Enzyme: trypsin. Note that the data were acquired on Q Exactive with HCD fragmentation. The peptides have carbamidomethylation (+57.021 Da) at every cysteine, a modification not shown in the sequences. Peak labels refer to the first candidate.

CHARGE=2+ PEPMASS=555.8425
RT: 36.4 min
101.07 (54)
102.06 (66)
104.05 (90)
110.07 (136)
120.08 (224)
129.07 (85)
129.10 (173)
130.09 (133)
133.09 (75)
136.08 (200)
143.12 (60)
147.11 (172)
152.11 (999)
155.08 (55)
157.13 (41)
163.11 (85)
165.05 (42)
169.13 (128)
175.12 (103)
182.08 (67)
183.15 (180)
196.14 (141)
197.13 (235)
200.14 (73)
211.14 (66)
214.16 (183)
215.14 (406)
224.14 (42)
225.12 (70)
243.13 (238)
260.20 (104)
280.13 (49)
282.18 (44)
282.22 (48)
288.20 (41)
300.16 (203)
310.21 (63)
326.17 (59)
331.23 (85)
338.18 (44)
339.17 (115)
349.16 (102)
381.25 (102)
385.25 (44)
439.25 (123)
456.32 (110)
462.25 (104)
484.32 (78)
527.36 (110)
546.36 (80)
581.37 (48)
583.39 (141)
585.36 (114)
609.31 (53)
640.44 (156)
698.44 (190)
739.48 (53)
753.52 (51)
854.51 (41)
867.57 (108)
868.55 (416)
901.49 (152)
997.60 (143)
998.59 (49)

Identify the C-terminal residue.
That is lysine (K).

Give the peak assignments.
y1 +K: 147.11
y2 +L: 260.20
y3 +K(+68.03): 456.32
y4 +E: 585.36
y5 +L: 698.44
y7 +GI: 868.55
y8 +E: 997.60
b2 +IE: 243.13
b3 +G: 300.16
y1-H2O: 129.10
y1-NH3: 130.09
b2-H2O: 225.12
a2: 215.14
int(LEK(+68.03)): 439.25
imm(E): 102.06

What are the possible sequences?
* IEGILEK(+68.03)LK (confidence 99%)